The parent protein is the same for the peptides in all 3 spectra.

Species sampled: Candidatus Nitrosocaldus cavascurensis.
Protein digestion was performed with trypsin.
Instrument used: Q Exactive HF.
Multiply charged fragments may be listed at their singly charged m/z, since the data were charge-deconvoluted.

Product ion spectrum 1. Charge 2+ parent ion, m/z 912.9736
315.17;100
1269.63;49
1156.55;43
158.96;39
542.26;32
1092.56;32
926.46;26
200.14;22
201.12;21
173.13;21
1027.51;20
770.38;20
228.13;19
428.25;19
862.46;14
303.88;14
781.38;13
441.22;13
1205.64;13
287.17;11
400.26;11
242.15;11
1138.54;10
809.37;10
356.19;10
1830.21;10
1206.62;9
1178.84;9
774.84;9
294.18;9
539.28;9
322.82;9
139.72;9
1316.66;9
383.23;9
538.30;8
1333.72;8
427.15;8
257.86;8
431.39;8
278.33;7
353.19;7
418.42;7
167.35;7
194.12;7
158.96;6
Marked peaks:
m/z 294.18: y2
m/z 441.22: y3
m/z 542.26: y4
m/z 770.38: y6
m/z 926.46: y8
m/z 1027.51: y9
m/z 1156.55: y10
m/z 1269.63: y11
m/z 201.12: b2
m/z 315.17: b3
m/z 428.25: b4
m/z 862.46: y8-CH4SO
m/z 1092.56: y10-CH4SO
m/z 1138.54: y10-H2O
m/z 1205.64: y11-CH4SO
m/z 538.30: b5-H2O
m/z 539.28: b5-NH3
m/z 173.13: a2
m/z 287.17: a3
m/z 400.26: a4
m/z 200.14: int(LN-CO)
m/z 228.13: int(LN)
m/z 242.15: int(IQ)
m/z 356.19: int(NIQ)
ID: SLNIQLETGVLDTM[Oxidation]FK - almost certain

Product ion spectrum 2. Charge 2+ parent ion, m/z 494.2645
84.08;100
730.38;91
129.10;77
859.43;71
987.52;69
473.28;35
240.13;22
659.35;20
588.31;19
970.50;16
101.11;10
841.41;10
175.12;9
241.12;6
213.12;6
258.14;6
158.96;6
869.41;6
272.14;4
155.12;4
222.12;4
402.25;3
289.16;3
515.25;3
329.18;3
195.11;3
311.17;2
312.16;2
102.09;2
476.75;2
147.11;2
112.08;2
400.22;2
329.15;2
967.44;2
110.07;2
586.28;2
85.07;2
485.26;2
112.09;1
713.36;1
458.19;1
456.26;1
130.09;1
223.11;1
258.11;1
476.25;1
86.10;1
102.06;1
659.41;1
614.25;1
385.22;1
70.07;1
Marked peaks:
m/z 175.12: y1
m/z 289.16: y2
m/z 402.25: y3
m/z 473.28: y4
m/z 588.31: y5
m/z 659.35: y6
m/z 730.38: y7
m/z 859.43: y8
m/z 258.14: b2
m/z 329.18: b3
m/z 400.22: b4
m/z 515.25: b5
m/z 586.28: b6
m/z 272.14: y2-NH3
m/z 385.22: y3-NH3
m/z 456.26: y4-NH3
m/z 713.36: y7-NH3
m/z 841.41: y8-H2O
m/z 240.13: b2-H2O
m/z 241.12: b2-NH3
m/z 311.17: b3-H2O
m/z 312.16: b3-NH3
m/z 101.11: a1
m/z 485.26: precursor-H2O^2
m/z 987.52: precursor
m/z 258.11: int(AAD)
m/z 329.15: int(AADA)
m/z 84.08: imm K-NH3
m/z 86.10: imm L/I
m/z 102.06: imm E
m/z 112.09: imm R-NH3
ID: KEAADAINR - almost certain

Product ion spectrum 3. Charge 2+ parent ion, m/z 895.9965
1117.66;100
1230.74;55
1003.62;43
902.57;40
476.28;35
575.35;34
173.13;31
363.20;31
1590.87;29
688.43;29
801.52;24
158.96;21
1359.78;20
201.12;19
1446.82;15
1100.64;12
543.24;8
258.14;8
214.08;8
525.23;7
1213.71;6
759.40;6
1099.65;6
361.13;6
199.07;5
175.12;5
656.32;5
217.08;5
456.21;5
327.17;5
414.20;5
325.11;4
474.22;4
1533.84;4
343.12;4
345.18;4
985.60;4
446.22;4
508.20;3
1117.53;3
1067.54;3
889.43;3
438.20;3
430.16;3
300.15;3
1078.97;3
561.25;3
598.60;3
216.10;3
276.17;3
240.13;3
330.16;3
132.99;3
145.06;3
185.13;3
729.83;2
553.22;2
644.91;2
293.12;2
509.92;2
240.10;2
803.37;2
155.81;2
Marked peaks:
m/z 175.12: y1
m/z 276.17: y2
m/z 363.20: y3
m/z 476.28: y4
m/z 575.35: y5
m/z 688.43: y6
m/z 801.52: y7
m/z 902.57: y8
m/z 1003.62: y9
m/z 1117.66: y10
m/z 1230.74: y11
m/z 1359.78: y12
m/z 1446.82: y13
m/z 1533.84: y14
m/z 1590.87: y15
m/z 201.12: b2
m/z 258.14: b3
m/z 345.18: b4
m/z 561.25: b6
m/z 889.43: b9
m/z 985.60: y9-H2O
m/z 1099.65: y10-H2O
m/z 1100.64: y10-NH3
m/z 1213.71: y11-NH3
m/z 240.13: b3-H2O
m/z 327.17: b4-H2O
m/z 414.20: b5-H2O
m/z 543.24: b6-H2O
m/z 656.32: b7-H2O
m/z 173.13: a2
m/z 145.06: int(GS)
m/z 199.07: int(SE-H2O)
m/z 216.10: int(NT)
m/z 217.08: int(SE)
m/z 330.16: int(SEL)
m/z 361.13: int(GSSE)
ID: SIGSSELNTTLLVISTR - almost certain

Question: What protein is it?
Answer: A-type ATP synthase subunit I (NCAV_0070, A0A2K5ANQ4).

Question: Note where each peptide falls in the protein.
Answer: KEAADAINR (16-24), SLNIQLETGVLDTMFK (65-80), SIGSSELNTTLLVISTR (181-197).

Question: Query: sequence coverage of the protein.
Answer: Sequence coverage is 6% (42 of 724 residues).